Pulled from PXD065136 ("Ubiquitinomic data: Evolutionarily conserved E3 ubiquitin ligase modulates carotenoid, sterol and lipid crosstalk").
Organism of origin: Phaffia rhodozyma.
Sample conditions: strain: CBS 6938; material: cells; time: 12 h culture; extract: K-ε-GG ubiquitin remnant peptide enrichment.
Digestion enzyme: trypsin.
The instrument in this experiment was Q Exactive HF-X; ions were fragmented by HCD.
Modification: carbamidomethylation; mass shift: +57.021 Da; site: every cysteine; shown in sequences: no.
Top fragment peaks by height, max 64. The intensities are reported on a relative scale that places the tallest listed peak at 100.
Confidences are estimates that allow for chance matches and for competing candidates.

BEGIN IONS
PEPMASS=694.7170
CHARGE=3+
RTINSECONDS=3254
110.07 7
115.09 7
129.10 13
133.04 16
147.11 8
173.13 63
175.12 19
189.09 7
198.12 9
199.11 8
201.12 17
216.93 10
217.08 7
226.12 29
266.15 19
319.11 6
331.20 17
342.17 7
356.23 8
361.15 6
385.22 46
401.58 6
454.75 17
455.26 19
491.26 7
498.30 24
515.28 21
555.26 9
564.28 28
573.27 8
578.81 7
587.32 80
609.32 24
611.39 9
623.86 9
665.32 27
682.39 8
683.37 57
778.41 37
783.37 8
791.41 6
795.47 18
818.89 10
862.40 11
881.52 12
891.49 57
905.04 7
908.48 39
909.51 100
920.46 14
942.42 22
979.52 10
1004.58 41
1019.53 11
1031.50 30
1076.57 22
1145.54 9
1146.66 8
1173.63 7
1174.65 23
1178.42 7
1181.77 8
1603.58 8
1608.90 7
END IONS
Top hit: SEVRPLLNPPAPQPAPSPSK
How sure: 0.99
Modifications: none
Formula: C93H152N26O28
Matched intensity: 50%
From protein: signal-recognition-particle GTPase (A0A0F7SS59)
Residues: 58-77
Neutral mass: 2081.129 Da
Order not shown by the fragments: S1-E2, V3-L6, P12-Q13, P14-A15, P16-S17, P18-S19
Interpreted peaks:
129.10 → y1-18
147.11 → y1
189.09 → a2
198.12 → internal PQ-28
217.08 → b2
226.12 → internal PQ
266.15 → internal PPA
331.20 → y3
385.22 → internal EVR
454.75 → y9^2
455.26 → b8^2
491.26 → internal PPAPQ
515.28 → y5
587.32 → y12^2
682.39 → b6
683.37 → y7
795.47 → b7
881.52 → a8
908.48 → y9
909.51 → b8
979.52 → y10
1076.57 → y11
1146.66 → a11
1173.63 → y12
1174.65 → b11